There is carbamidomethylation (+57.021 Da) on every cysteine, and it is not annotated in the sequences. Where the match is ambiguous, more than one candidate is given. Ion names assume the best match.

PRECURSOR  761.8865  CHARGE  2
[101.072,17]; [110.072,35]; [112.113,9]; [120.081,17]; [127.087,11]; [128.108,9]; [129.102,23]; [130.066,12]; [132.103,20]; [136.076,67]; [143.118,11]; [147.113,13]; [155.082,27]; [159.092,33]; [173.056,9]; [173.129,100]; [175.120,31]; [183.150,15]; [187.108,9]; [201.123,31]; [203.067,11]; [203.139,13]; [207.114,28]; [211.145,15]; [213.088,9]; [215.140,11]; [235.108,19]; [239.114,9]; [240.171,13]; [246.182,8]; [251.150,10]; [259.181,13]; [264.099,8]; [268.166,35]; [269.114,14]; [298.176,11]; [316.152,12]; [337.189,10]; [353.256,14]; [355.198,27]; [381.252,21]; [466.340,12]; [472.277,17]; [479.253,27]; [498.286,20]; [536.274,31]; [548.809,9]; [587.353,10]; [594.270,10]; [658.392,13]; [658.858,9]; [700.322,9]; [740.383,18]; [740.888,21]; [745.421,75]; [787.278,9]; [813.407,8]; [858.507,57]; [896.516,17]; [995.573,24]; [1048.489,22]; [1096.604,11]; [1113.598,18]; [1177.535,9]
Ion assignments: y1+ = 175.120; y5+ = 587.353; y6+ = 658.392; y7+ = 745.421; y8+ = 858.507; y9+ = 995.573; y9++ = 498.286; y10+ = 1096.604; y10++ = 548.809; y12++ = 658.858; b2+ = 264.099; H immonium = 110.072; Y immonium = 136.076
Possible peptides:
1. (carb)-YGYTHLSAGELLR	fairly confident, 85%
Formula: C68H103N19O21 | Precursor mass error: +0.6 ppm | Explained intensity: 29% | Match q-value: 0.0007

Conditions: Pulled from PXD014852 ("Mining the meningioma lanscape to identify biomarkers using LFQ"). Organism(s): Homo sapiens. Enzymatic digestion was performed using trypsin. Instrument: Q Exactive; fragmentation: HCD.